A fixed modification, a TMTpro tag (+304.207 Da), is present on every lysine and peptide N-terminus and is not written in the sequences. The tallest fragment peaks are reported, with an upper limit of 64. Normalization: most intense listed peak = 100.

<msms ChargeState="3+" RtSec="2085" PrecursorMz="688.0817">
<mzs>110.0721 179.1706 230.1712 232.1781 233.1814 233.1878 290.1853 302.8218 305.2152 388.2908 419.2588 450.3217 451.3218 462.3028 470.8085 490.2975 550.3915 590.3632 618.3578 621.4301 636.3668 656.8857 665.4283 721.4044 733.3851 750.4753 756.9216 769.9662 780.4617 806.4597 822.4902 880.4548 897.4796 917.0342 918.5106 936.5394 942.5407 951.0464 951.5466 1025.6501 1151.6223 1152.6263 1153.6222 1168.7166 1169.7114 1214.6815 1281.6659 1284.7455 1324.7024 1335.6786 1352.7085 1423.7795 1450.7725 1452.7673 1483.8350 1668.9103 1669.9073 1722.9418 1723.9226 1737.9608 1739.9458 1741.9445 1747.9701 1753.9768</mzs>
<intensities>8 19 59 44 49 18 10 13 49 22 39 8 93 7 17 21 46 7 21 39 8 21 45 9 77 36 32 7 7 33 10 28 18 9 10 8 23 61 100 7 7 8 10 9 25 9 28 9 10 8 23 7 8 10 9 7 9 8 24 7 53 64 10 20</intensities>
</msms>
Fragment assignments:
451.3218 → y1
733.3851 → b4
305.2152 → whole tag
550.3915 → y2
665.4283 → y6(2+)
621.4301 → y3
419.2588 → b1
750.4753 → y4
806.4597 → b9(2+)
756.9216 → b8(2+)
880.4548 → b5
618.3578 → b3
490.2975 → b2
656.8857 → b6(2+)
822.4902 → y9(2+)
721.4044 → b7(2+)
462.3028 → a2
590.3632 → a3
780.4617 → FKEA internal
Peptide call: NAQDFKEAVK
Match probability: 0.99
Alternatives: none close
Chemical formula: C74[13C]21H155N17[15N]6O26
Calculated monoisotopic mass: 2061.2040 Da
Mass error: +9.3 ppm
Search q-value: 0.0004
Protein: Collagen alpha-1(VI) chain (Col6a1, Q04857)
Location: 682-691
Observed mass: 2061.223 Da

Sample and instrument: The sample was prepared from Mus musculus. The study examines how protein solubility (the insoluble proteome) changes in mouse white adipose tissue with aging. Soluble and insoluble tissue fractions were labeled with 18-plex TMT, pooled into one mix, and analyzed as a series of basic pH reverse phase fractions. Recorded for this sample: run type: fraction series; material: white adipose tissue; fraction: basic pH reverse phase fraction 34. Digestion of the proteins employed trypsin. Note that the data were acquired on Q Exactive HF with HCD fragmentation.